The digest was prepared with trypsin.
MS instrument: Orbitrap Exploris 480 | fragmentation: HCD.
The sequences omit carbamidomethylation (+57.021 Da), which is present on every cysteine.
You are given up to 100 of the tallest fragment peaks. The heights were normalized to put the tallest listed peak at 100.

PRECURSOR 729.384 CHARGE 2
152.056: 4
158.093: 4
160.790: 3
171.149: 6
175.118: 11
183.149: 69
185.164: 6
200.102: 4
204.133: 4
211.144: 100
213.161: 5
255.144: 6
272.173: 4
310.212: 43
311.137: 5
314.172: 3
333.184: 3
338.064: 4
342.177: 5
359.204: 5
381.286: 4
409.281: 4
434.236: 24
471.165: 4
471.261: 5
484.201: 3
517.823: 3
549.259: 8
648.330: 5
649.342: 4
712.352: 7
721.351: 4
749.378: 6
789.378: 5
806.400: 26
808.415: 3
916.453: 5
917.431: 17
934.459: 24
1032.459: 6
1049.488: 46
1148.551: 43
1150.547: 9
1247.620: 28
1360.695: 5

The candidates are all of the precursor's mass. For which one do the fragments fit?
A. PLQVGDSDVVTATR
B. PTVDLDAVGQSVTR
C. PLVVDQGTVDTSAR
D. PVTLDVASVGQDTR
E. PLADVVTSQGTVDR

PLVVDQGTVDTSAR, labeled C. Matched fragment ions of the b and y series: 4 for A, 3 for B, 15 for C, 2 for D and 4 for E.

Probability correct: 0.99
Fragment assignments: y1 +R 175.118 | y3 +SA 333.184 | y4 +T 434.236 | y5 +D 549.259 | y6 +V 648.330 | y7 +T 749.378 | y8 +G 806.400 | y9 +Q 934.459 | y10 +D 1049.488 | y11 +V 1148.551 | y12 +V 1247.620 | y13 +L 1360.695 | b2 +PL 211.144 | b3 +V 310.212 | b4 +V 409.281 | y1-NH3 158.093 | y8-NH3 789.378 | y9-H2O 916.453 | y9-NH3 917.431 | y10-NH3 1032.459 | a2 183.149 | a4 381.286 | internal LV-CO 185.164 | internal LV 213.161 | internal VVD 314.172